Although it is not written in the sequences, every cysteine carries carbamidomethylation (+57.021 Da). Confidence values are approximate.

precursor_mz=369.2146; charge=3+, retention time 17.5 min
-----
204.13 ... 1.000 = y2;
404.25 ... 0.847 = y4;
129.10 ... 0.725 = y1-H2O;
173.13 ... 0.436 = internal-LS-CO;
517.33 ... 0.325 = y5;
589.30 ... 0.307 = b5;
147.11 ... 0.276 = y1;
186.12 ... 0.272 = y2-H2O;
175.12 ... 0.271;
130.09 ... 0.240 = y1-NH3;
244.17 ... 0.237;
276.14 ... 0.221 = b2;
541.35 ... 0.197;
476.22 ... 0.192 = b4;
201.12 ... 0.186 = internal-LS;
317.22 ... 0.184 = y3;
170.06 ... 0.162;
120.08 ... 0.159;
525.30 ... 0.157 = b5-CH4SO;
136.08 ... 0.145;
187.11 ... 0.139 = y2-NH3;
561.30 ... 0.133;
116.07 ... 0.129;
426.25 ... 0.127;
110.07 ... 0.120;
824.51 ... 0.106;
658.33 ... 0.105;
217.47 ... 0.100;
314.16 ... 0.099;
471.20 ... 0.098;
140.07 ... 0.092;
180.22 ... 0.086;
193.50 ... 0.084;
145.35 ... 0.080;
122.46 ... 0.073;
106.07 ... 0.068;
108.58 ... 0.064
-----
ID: M[+15.9949]KEALLSIGK
Match probability: 99%
PTMs: oxidation on M1 | Mass error: +0.6 ppm | Explained intensity: 67% | Backbone bonds with an ion: 7 of 9 | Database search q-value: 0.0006 | Taxon: Homo sapiens | Residues whose order the peaks leave open: M1-K2, E3-A4

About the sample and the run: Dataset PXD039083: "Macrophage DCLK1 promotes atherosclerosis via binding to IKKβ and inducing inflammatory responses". The sample is from Homo sapiens. Sample details: strain: HEK293T; material: cell lysate immunoprecipitate; genotype: Flag-DCLK1 overexpression; extract: co-immunoprecipitation. Enzymatic digestion was performed using trypsin. Run on Q Exactive Plus, fragmented with HCD.